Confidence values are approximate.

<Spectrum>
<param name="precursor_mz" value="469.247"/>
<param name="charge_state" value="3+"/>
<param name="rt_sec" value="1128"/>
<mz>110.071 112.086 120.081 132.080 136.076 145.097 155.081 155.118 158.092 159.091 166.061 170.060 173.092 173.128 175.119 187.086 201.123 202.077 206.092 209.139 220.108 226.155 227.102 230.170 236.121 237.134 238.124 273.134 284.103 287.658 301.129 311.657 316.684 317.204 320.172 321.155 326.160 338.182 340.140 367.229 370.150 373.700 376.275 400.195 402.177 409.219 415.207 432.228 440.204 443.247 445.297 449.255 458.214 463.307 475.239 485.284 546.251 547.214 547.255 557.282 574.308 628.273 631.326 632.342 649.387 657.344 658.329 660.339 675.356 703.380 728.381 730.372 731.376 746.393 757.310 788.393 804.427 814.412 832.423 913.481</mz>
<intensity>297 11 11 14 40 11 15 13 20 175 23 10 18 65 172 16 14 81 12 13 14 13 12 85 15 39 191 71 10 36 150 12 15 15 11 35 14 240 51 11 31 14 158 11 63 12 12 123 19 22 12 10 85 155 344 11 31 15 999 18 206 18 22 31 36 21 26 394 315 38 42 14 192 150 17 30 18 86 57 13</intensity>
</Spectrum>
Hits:
- (tmt)-SDDLATVHYR (very high, 99%)
Mods: a TMT 6/10/11-plex tag on the N-terminus
Molecular formula: C58[13C]4H97N16[15N]O20
Monoisotopic mass: 1404.7200 Da
Explained intensity: 80%
Cleavages seen: 9 of 9
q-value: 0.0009
Protein: Transketolase (EU348_10100, A0A411DMD5)
Measured neutral mass: 1404.719 Da
Cleavage: one end was not made by the enzyme
Order not shown by the fragments: none
Explained peaks: Imm-H at 110.071 | Imm-R-NH3 at 112.086 | Imm-Y at 136.076 | int AT-CO at 145.097 | int AT-H2O at 155.081 | y1-NH3 at 158.092 | int AT at 173.092 | int TV-CO at 173.128 | y1 at 175.119 | int TV at 201.123 | int VH-CO at 209.139 | cleaved tag at 230.170 | int VH at 237.134 | y3++ at 238.124 | int HY-CO at 273.134 | y4++ at 287.658 | int HY at 301.129 | b1 at 317.204 | y2-H2O at 320.172 | y2-NH3 at 321.155 | y2 at 338.182 | y6++ at 373.700 | int VHY at 400.195 | int ATVH at 409.219 | b2 at 432.228 | y3-NH3 at 458.214 | y3 at 475.239 | b3 at 547.255 | y4-NH3 at 557.282 | y4 at 574.308 | a4 at 632.342 | y5-H2O at 657.344 | y5-NH3 at 658.329 | b4 at 660.339 | y5 at 675.356 | a5 at 703.380 | y6-H2O at 728.381 | b5 at 731.376 | y6 at 746.393 | a6 at 804.427 | b6-H2O at 814.412 | b6 at 832.423 | b7-H2O at 913.481

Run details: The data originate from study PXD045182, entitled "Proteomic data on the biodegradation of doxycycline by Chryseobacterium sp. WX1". The sample was taken from Chryseobacterium sp. P567. Recorded for this sample: strain: WX1; material: cells; time: 24 h; medium: doxycycline degradation medium. Peptides were produced with trypsin as the protease. Instrument: Orbitrap Exploris 480 (fragmentation by HCD).